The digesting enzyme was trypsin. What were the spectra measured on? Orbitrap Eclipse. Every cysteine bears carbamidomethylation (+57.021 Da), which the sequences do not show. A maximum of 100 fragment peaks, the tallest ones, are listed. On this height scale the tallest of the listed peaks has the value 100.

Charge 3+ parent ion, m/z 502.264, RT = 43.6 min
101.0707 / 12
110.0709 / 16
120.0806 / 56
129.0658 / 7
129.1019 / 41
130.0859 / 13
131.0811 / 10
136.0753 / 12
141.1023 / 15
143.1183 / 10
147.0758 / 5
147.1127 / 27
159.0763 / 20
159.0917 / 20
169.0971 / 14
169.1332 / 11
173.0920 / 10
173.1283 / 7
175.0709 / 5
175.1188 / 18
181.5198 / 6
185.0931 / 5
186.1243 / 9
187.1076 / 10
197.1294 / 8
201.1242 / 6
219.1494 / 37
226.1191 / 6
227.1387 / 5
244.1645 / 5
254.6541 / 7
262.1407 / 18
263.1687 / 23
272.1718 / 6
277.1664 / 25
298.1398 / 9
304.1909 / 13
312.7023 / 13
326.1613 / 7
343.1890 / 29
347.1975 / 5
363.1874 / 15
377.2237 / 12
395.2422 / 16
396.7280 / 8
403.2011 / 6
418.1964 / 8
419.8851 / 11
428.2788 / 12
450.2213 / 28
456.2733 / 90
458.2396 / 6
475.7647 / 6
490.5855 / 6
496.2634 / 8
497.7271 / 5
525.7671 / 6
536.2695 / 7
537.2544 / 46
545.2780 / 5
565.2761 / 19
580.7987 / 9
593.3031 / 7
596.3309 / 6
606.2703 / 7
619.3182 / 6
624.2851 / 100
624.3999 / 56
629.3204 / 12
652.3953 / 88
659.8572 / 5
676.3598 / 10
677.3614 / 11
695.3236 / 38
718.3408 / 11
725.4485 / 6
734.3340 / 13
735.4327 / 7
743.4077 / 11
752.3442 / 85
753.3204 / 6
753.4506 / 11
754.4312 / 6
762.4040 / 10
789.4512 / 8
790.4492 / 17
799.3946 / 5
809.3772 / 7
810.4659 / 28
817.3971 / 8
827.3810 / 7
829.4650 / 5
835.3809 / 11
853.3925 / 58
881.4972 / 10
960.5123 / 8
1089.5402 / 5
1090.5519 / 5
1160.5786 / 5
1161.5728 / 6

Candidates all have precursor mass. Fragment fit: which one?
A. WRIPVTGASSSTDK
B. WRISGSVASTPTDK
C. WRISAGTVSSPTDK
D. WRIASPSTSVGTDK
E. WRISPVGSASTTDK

A, which is WRIPVTGASSSTDK.

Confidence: confident, 99%
Fragment ions:
m/z 147.1127: y1 +K
m/z 262.1407: y2 +D
m/z 363.1874: y3 +T
m/z 450.2213: y4 +S
m/z 537.2544: y5 +S
m/z 624.2851: y6 +S
m/z 695.3236: y7 +A
m/z 752.3442: y8 +G
m/z 853.3925: y9 +T
m/z 659.8572: y13++
m/z 343.1890: b2 +WR
m/z 456.2733: b3 +I
m/z 277.1664: b4++ +P
m/z 652.3953: b5 +V
m/z 753.4506: b6 +T
m/z 377.2237: b6++
m/z 810.4659: b7 +G
m/z 881.4972: b8 +A
m/z 129.1019: y1-H2O
m/z 130.0859: y1-NH3
m/z 173.0920: y3-H2O++
m/z 606.2703: y6-H2O
m/z 734.3340: y8-H2O
m/z 835.3809: y9-H2O
m/z 418.1964: y9-H2O++
m/z 326.1613: b2-NH3
m/z 735.4327: b6-H2O
m/z 396.7280: b7-H2O++
m/z 475.7647: b9-H2O++
m/z 428.2788: a3
m/z 624.3999: a5
m/z 725.4485: a6
m/z 496.2634: precursor-H2O+++
m/z 101.0707: int. GA-CO
m/z 129.0658: int. GA
m/z 131.0811: int. TG-CO
m/z 147.0758: int. SS-CO
m/z 159.0763: int. TG
m/z 169.1332: int. PV-CO
m/z 173.1283: int. VT-CO
m/z 175.0709: int. SS
m/z 197.1294: int. PV
m/z 201.1242: int. VT
m/z 159.0917: imm. W